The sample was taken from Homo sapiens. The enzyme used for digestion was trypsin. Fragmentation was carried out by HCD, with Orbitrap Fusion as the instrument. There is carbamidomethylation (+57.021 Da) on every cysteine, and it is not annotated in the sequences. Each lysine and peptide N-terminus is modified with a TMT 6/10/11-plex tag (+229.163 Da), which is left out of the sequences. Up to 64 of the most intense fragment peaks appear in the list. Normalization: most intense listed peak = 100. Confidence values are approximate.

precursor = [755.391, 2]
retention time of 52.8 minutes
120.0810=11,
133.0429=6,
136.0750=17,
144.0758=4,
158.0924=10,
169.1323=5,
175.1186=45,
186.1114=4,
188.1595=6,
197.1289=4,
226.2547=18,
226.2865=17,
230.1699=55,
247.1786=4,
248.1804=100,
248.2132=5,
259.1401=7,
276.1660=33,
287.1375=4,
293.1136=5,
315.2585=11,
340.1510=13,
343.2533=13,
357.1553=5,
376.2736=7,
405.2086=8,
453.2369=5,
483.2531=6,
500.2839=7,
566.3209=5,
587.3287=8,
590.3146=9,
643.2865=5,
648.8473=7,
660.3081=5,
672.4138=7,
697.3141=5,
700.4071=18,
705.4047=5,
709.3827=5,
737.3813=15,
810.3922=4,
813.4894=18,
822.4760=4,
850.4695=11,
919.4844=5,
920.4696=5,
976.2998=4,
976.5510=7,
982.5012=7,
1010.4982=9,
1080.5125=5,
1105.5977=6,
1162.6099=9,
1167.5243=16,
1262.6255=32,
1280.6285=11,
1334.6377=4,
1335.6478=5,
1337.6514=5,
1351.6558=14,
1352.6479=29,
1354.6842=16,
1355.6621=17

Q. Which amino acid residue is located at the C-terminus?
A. Arginine (R).

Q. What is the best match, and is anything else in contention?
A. LSCFLCPVER, 0.99

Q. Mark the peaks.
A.
  175.1186 y1 +R
  500.2839 y4 +PVE
  660.3081 y5 +C
  920.4696 y7 +FL
  1080.5125 y8 +C
  1167.5243 y9 +S
  343.2533 b1 +L
  590.3146 b3 +SC
  737.3813 b4 +F
  850.4695 b5 +L
  1010.4982 b6 +C
  1335.6478 b9 +PVE
  158.0924 y1-NH3
  287.1375 y2-NH3
  483.2531 y4-NH3
  643.2865 y5-NH3
  315.2585 a1
  822.4760 a5
  982.5012 a6
  357.1553 int. CPV
  120.0810 F immonium
  133.0429 C(cam) immonium
  230.1699 cleaved tag